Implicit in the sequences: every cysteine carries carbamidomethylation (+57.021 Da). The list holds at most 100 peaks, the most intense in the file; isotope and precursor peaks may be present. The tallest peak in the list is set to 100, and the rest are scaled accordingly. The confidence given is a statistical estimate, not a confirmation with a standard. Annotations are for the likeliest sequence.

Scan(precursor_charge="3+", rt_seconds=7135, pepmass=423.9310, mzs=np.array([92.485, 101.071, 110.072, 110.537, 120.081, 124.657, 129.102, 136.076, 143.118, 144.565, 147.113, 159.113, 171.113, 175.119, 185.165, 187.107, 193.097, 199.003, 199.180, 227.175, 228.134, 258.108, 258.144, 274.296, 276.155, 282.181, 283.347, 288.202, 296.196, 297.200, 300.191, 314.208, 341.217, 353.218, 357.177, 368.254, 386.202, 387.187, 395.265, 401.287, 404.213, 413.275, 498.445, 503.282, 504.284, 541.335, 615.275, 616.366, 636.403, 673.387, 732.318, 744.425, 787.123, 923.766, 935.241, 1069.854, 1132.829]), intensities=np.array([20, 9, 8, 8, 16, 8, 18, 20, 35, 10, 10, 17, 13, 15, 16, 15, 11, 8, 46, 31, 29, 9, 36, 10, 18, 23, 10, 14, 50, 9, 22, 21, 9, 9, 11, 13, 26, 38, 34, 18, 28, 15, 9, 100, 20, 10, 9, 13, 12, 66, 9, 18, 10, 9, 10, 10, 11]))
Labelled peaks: 101.07 imm(Q) | 129.10 y1-H2O | 143.12 GL-CO internal | 147.11 y1 | 159.11 SV-CO internal | 171.11 GL internal | 187.11 SV internal | 199.18 a2 | 227.18 b2 | 228.13 VQ internal | 258.11 QE internal | 258.14 y2-H2O | 276.16 y2 | 282.18 LSV-H2O internal | 296.20 b3-H2O | 297.20 b3-H2O isotope | 300.19 LSV internal | 314.21 b3 | 341.22 LVQ internal | 357.18 VQE internal | 386.20 y3-H2O | 387.19 y3-NH3 | 395.27 b4-H2O | 404.21 y3 | 413.28 b4 | 503.28 y4 | 504.28 y4 isotope | 616.37 y5 | 636.40 b7-H2O | 673.39 y6 | 744.43 y7
Call: LLSVLAGLVQEK - 0.99
Modified residues: none; Share of listed intensity explained: 73%; Backbone bonds with an ion: 10 of 11; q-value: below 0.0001; Taxon: Dicentrarchus labrax; Precursor neutral mass: 1268.771 Da; Order not shown by the fragments: none

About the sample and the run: Source organism: Dicentrarchus labrax. Recorded for this sample: material: liver; time: 85 days of feeding. Digestion: trypsin. Tandem mass spectra were obtained on Q Exactive.